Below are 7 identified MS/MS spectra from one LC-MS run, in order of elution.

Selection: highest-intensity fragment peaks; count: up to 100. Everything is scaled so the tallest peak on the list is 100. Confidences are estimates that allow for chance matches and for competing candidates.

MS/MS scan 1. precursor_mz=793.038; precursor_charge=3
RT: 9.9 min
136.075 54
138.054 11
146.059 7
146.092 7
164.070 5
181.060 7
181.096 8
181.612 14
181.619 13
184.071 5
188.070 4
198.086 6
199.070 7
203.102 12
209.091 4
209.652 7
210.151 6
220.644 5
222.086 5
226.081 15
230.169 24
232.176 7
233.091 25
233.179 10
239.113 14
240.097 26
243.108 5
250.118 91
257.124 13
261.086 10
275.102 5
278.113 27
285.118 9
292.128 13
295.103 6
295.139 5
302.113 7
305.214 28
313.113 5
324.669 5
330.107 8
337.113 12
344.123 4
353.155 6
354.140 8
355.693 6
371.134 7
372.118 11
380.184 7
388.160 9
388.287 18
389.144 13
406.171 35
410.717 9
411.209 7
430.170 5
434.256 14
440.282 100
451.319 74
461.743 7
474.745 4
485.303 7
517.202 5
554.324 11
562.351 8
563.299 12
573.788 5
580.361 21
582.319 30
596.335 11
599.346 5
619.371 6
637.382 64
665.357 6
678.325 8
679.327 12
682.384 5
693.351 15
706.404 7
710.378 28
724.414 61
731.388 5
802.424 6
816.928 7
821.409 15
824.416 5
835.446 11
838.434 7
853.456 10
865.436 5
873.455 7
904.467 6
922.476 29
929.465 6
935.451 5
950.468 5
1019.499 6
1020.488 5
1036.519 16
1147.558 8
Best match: (+304.21)-NYQQNYQNS(+79.97)ESGEK(+304.21)
Confidence in the match: 0.98
Runners-up: none
Mods: a TMTpro tag on the N-terminus, phosphorylation on S9 and a TMTpro tag on K14
Chemical formula: C85[13C]14H152N23[15N]4O38P
Share of listed intensity explained: 39%
Protein's organism: Homo sapiens
Residues the ladder does not order: N1-Y2, N5-S9
Fragment annotation: y1 = 451.319 | y2 = 580.361 | y3 = 637.382 | y4 = 724.414 | y5 = 853.456 | b2 = 582.319 | b3 = 710.378 | b4 = 838.434 | y2-H2O = 562.351 | y3-H2O = 619.371 | y4-H2O = 706.404 | y5-H2O = 835.446 | y6-H3PO4 = 922.476 | y6-H3PO4^2+ = 461.743 | y7-H3PO4 = 1036.519 | b3-NH3 = 693.351 | b4-NH3 = 821.409 | b5-NH3 = 935.451 | a2 = 554.324 | a3 = 682.384 | internal-QNY = 406.171 | Y immonium = 136.075 | cleaved tag = 305.214

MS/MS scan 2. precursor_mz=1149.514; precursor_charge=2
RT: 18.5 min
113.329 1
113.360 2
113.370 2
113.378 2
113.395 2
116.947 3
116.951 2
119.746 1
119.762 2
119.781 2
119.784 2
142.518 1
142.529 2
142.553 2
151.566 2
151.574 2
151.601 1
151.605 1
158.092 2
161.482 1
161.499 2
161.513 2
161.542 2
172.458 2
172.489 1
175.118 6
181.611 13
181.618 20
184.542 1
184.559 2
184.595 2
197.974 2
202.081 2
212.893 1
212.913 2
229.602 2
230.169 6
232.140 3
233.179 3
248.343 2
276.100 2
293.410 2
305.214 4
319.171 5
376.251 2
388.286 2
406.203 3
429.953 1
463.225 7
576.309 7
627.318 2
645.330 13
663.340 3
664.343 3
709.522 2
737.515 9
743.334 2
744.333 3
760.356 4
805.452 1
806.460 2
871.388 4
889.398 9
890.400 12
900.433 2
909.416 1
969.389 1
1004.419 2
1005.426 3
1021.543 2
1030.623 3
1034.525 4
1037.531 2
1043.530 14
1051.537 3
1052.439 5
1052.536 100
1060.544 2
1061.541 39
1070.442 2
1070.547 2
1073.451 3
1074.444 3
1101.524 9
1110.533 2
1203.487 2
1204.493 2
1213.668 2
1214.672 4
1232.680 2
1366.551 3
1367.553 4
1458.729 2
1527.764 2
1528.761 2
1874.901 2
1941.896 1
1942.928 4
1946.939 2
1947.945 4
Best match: (+304.21)-K(+304.21)YES(+79.97)DEDS(+79.97)LGSSGR
Confidence in the match: 0.95
Runners-up: none
Mods: a TMTpro tag on the N-terminus, a TMTpro tag on K1, phosphorylation on S4 and phosphorylation on S8
Chemical formula: C77[13C]14H148N20[15N]4O40P2
Share of listed intensity explained: 17%
Protein's organism: Homo sapiens
Residues the ladder does not order: Y2-S8
Fragment annotation: y1 = 175.118 | y2 = 232.140 | y3 = 319.171 | y4 = 406.203 | y5 = 463.225 | y6 = 576.309 | b1 = 737.515 | y1-NH3 = 158.092 | y7-H3PO4 = 645.330 | y8-H3PO4 = 760.356 | y9-H3PO4 = 889.398 | y10-H3PO4 = 1004.419 | b5-H3PO4 = 1213.668 | a1 = 709.522 | cleaved tag = 305.214

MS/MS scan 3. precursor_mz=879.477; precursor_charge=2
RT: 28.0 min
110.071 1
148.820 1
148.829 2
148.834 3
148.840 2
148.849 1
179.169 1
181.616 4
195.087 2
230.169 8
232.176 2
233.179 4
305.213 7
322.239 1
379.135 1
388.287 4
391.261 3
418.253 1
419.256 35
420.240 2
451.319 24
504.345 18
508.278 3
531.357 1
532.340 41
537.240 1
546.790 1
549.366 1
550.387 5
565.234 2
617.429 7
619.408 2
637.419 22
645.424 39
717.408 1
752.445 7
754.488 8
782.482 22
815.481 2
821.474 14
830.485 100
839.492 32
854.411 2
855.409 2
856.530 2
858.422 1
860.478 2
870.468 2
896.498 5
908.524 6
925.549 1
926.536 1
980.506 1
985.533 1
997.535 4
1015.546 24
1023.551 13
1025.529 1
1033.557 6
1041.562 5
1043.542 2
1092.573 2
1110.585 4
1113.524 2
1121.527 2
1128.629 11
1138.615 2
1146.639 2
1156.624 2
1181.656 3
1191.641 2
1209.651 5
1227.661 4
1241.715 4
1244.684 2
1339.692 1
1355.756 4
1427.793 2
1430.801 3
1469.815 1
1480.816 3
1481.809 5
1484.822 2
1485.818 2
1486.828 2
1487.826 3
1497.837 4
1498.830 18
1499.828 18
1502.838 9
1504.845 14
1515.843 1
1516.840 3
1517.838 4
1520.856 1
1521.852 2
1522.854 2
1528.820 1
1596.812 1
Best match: (+304.21)-NIIHGS(+79.97)DSVK(+304.21)
Confidence in the match: 0.99
Runners-up: none
Mods: a TMTpro tag on the N-terminus, phosphorylation on S6 and a TMTpro tag on K10
Chemical formula: C61[13C]14H127N16[15N]4O25P
Share of listed intensity explained: 65%
Residues the ladder does not order: G5-S6
Fragment annotation: y1 = 451.319 | y2 = 550.387 | y3 = 637.419 | y4 = 752.445 | y7 = 1113.524 | y9 = 1339.692 | b1 = 419.256 | b2 = 532.340 | b3 = 645.424 | b4 = 782.482 | b7 = 1121.527 | y3-H2O = 619.408 | y5-H3PO4 = 821.474 | y7-H3PO4 = 1015.546 | y7-H3PO4^2+ = 508.278 | y8-H3PO4 = 1128.629 | y9-H3PO4 = 1241.715 | b6-H3PO4 = 908.524 | b7-H3PO4 = 1023.551 | b8-H3PO4 = 1110.585 | b9-H3PO4 = 1209.651 | a1 = 391.261 | a2 = 504.345 | a3 = 617.429 | a4 = 754.488 | precursor-H3PO4^2+ = 830.485 | precursor-H2O^2+ = 870.468 | internal-HG = 195.087 | H immonium = 110.071 | cleaved tag = 305.213

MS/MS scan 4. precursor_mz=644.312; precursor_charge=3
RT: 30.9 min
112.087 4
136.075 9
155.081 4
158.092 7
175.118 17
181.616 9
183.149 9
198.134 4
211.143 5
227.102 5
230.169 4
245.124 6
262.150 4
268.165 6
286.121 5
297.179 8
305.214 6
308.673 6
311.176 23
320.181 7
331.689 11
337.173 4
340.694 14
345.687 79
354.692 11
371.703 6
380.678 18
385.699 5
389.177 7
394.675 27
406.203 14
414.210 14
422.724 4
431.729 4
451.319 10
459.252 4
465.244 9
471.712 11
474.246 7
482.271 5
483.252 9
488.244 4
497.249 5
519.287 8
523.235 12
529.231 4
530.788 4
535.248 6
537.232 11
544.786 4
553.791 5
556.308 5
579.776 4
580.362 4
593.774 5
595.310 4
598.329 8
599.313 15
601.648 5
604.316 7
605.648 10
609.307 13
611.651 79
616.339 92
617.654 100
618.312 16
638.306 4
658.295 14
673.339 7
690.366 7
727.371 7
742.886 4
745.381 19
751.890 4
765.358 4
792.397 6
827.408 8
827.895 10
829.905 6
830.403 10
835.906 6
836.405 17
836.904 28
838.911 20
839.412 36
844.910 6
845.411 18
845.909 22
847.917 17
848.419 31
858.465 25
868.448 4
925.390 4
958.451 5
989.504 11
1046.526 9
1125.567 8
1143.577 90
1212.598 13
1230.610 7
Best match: (+304.21)-C(+57.02)RS(+79.97)PGMLEPLGSSR
Confidence in the match: 0.99
Runners-up: none
Mods: a TMTpro tag on the N-terminus, carbamidomethylation on C1 and phosphorylation on S3
Chemical formula: C70[13C]7H133N22[15N]2O27PS2
Share of listed intensity explained: 54%
Protein's organism: Homo sapiens
Residues the ladder does not order: G11-S12
Fragment annotation: y1 = 175.118 | y2 = 262.150 | y4 = 406.203 | y5 = 519.287 | y6 = 616.339 | y6^2+ = 308.673 | y7 = 745.381 | y8 = 858.465 | y9 = 989.504 | y10 = 1046.526 | y11 = 1143.577 | b1 = 465.244 | b2^2+ = 311.176 | b3^2+ = 394.675 | b5^2+ = 471.712 | b6^2+ = 537.232 | b7^2+ = 593.774 | b8^2+ = 658.295 | y1-NH3 = 158.092 | y2-NH3 = 245.124 | y4-NH3 = 389.177 | y6-H2O = 598.329 | y6-NH3 = 599.313 | y7-H2O = 727.371 | y11-H2O = 1125.567 | y12-H3PO4 = 1212.598 | b2-NH3 = 604.316 | b3-H3PO4 = 690.366 | b3-H3PO4^2+ = 345.687 | b5-NH3 = 925.390 | b5-H3PO4^2+ = 422.724 | b6-H3PO4^2+ = 488.244 | b7-H3PO4^2+ = 544.786 | b8-H3PO4^2+ = 609.307 | b11-H3PO4^2+ = 742.886 | precursor-H3PO4^3+ = 611.651 | precursor-H2O^3+ = 638.306 | internal-PG = 155.081 | internal-PL-CO = 183.149 | internal-PL = 211.143 | internal-EP = 227.102 | internal-PLG = 268.165 | internal-PGM = 286.121 | R-NH3 immonium = 112.087 | cleaved tag = 305.214

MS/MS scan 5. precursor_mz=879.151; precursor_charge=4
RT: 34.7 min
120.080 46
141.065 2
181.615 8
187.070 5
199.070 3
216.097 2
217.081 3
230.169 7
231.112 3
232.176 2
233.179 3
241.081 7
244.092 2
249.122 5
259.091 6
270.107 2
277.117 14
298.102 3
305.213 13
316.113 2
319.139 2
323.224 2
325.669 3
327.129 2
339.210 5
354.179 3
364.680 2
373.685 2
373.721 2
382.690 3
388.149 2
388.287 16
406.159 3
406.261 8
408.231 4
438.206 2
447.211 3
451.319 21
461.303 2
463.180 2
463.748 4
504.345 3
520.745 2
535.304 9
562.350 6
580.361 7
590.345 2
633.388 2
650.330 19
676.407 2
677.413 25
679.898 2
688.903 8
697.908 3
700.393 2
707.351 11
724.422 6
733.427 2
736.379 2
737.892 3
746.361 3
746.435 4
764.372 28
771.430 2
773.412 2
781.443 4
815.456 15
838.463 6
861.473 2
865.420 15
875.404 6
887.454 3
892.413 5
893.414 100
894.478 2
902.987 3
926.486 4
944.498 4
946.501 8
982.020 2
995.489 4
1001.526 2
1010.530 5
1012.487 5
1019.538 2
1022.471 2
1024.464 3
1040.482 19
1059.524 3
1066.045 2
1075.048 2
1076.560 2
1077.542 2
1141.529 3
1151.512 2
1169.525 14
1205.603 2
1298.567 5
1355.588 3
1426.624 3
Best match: (+304.21)-TEDGGEFEEGASENNAK(+304.21)ES(+79.97)S(+79.97)PEK(+304.21)
Confidence in the match: 0.90
Runners-up: (+304.21)-TEDGGEFEEGAS(+79.97)ENNAK(+304.21)ESS(+79.97)PEK(+304.21) 0.10
The site of the modification is ambiguous.
Mods: a TMTpro tag on the N-terminus, a TMTpro tag on K17, phosphorylation on S19, phosphorylation on S20 and a TMTpro tag on K23
Chemical formula: C122[13C]21H226N30[15N]6O61P2
Share of listed intensity explained: 72%
Protein's organism: Homo sapiens
Residues the ladder does not order: S12-S20
Fragment annotation, assuming the first: y1 = 451.319 | y2 = 580.361 | y3 = 677.413 | y3^2+ = 339.210 | b1 = 406.261 | b2 = 535.304 | b3 = 650.330 | b4 = 707.351 | b5 = 764.372 | b6 = 893.414 | b7 = 1040.482 | b8 = 1169.525 | b9 = 1298.567 | b10 = 1355.588 | b11 = 1426.624 | y2-H2O = 562.350 | y4-H3PO4 = 746.435 | y4-H3PO4^2+ = 373.721 | y7-H3PO4^2+ = 737.892 | y8-H3PO4^2+ = 773.412 | y10-H3PO4^2+ = 887.454 | y12-H3PO4^2+ = 995.489 | y14-H3PO4^2+ = 1059.524 | b5-H2O = 746.361 | b6-H2O = 875.404 | b7-H2O = 1022.471 | b8-H2O = 1151.512 | a5 = 736.379 | a6 = 865.420 | a7 = 1012.487 | a8 = 1141.529 | internal-GE = 187.070 | internal-SE-H2O = 199.070 | internal-GAS = 216.097 | internal-SE = 217.081 | internal-EE-H2O = 241.081 | internal-EN = 244.092 | internal-EF-CO = 249.122 | internal-EE = 259.091 | internal-EF = 277.117 | internal-EEG-H2O = 298.102 | internal-EEG = 316.113 | internal-EFE-H2O = 388.149 | internal-EFE = 406.159 | internal-GEFE = 463.180 | internal-AK(+304.21) = 504.345 | internal-AK(+304.21)E = 633.388 | F immonium = 120.080 | cleaved tag = 305.213

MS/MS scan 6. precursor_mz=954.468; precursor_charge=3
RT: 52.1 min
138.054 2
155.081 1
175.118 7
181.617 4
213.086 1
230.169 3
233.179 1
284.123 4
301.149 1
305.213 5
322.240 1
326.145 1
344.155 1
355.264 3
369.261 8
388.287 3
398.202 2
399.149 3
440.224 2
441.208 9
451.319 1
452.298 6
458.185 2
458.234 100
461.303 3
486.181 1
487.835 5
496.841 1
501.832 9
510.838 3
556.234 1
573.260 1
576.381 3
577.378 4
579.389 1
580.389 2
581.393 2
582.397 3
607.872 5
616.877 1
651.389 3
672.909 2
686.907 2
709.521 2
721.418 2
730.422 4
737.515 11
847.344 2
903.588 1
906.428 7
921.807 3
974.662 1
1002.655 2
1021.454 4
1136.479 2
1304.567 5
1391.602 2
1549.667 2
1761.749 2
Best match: (+304.21)-K(+304.21)PS(+79.97)VPDSASPADDSFVDPGER
Confidence in the match: 0.99
Runners-up: none
Mods: a TMTpro tag on the N-terminus, a TMTpro tag on K1 and phosphorylation on S3
Chemical formula: C108[13C]14H192N27[15N]4O45P
Share of listed intensity explained: 79%
Protein's organism: Homo sapiens
Residues the ladder does not order: P2-V4, P5-D6, S7-A8, P10-A11, S14-V16, P18-E20
Fragment annotation: y1 = 175.118 | y4 = 458.234 | y5 = 573.260 | y8 = 906.428 | y9 = 1021.454 | y10 = 1136.479 | y12 = 1304.567 | y13 = 1391.602 | y15 = 1549.667 | y17 = 1761.749 | b1 = 737.515 | b1^2+ = 369.261 | y3-NH3 = 344.155 | y4-H2O = 440.224 | y4-NH3 = 441.208 | y5-NH3 = 556.234 | b3-H3PO4 = 903.588 | b3-H3PO4^2+ = 452.298 | b4-H3PO4 = 1002.655 | b4-H3PO4^2+ = 501.832 | b6-H3PO4^2+ = 607.872 | b7-H3PO4^2+ = 651.389 | b8-H3PO4^2+ = 686.907 | b9-H3PO4^2+ = 730.422 | a1 = 709.521 | precursor-H3PO4^3+ = 921.807 | internal-PG = 155.081 | internal-PD = 213.086 | internal-PAD = 284.123 | internal-PADD = 399.149 | internal-PDSAS = 458.185 | internal-PADDS = 486.181 | cleaved tag = 305.213

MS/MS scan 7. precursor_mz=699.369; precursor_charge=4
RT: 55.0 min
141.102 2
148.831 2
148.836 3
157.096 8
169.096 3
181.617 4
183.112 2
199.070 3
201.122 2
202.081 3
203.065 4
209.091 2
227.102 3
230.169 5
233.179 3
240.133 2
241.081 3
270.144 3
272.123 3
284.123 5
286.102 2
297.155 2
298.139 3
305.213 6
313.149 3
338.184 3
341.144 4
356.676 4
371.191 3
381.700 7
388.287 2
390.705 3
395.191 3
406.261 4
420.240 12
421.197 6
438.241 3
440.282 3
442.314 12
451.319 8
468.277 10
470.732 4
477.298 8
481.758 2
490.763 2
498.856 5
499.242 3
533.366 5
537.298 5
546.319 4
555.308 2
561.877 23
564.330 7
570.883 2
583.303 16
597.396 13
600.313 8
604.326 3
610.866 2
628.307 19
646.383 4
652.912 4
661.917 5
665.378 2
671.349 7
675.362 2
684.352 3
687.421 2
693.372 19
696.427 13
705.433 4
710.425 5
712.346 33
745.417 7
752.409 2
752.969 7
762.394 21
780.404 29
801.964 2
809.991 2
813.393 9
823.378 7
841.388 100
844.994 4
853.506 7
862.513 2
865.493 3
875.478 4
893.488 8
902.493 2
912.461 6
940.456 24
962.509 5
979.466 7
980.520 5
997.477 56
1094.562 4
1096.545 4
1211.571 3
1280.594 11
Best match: (+304.21)-TASESISNLS(+79.97)EAGS(+79.97)IK(+304.21)K(+304.21)
Confidence in the match: 0.99
Runners-up: none
Mods: a TMTpro tag on the N-terminus, phosphorylation on S10, phosphorylation on S14, a TMTpro tag on K16 and a TMTpro tag on K17
Chemical formula: C95[13C]21H201N23[15N]6O44P2
Share of listed intensity explained: 30%
Protein's organism: Homo sapiens
Residues the ladder does not order: L9-E11, G13-S14
Fragment annotation: y1 = 451.319 | y2^2+ = 442.314 | y3^2+ = 498.856 | y5^2+ = 610.866 | y6^2+ = 646.383 | b1 = 406.261 | b2 = 477.298 | b3 = 564.330 | b4 = 693.372 | b5 = 780.404 | b6 = 893.488 | b7 = 980.520 | b8 = 1094.562 | y4-H3PO4^2+ = 533.366 | y5-H3PO4^2+ = 561.877 | y6-H3PO4^2+ = 597.396 | y7-H3PO4^2+ = 661.917 | y8-H3PO4^2+ = 745.417 | y9-H3PO4^2+ = 801.964 | y11-H3PO4^2+ = 902.493 | b3-H2O = 546.319 | b4-H2O = 675.362 | b5-H2O = 762.394 | b6-H2O = 875.478 | b7-H2O = 962.509 | a4 = 665.378 | a5 = 752.409 | a6 = 865.493 | cleaved tag = 305.213

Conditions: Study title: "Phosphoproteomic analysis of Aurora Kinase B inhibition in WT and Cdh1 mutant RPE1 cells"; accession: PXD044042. Derived from Homo sapiens. Recorded for this sample: strain: RPE1; material: cells; tmt mix: wild type and Cdh1 mutant, barasertib and untreated. Enzymatic digestion was performed using trypsin. Measured on Orbitrap Eclipse (HCD).